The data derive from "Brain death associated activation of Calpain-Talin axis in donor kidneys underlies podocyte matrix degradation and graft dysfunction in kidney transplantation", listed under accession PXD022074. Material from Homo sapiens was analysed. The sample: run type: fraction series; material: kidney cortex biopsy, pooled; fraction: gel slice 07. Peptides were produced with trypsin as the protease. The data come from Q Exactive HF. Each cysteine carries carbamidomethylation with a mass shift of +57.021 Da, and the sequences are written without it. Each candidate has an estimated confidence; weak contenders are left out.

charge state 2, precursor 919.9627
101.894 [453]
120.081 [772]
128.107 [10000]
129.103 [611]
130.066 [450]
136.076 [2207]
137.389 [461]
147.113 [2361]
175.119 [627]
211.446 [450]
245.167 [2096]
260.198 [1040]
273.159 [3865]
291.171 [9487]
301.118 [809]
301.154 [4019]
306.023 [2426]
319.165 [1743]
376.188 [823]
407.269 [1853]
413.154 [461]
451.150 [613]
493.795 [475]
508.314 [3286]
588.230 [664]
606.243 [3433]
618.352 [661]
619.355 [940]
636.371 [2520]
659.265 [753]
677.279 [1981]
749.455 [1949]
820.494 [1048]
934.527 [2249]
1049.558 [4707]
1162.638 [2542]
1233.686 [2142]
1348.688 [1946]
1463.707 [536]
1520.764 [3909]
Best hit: [Acetyl]-LYGDDALDNALQTFIK
Certainty: 0.65
Neutral mass: 1837.911 Da
Fragment ions:
m/z 120.081: imm F
m/z 128.107: a1
m/z 129.103: y1-H2O
m/z 136.076: imm Y
m/z 147.113: y1
m/z 260.198: y2
m/z 291.171: a2
m/z 301.154: b2-H2O
m/z 319.165: b2
m/z 376.188: b3
m/z 407.269: y3
m/z 451.150: int YGDD
m/z 508.314: y4
m/z 588.230: b5-H2O
m/z 606.243: b5
m/z 619.355: y5-NH3
m/z 636.371: y5
m/z 659.265: b6-H2O
m/z 677.279: b6
m/z 749.455: y6
m/z 820.494: y7
m/z 934.527: y8
m/z 1049.558: y9
m/z 1162.638: y10
m/z 1233.686: y11
m/z 1520.764: y14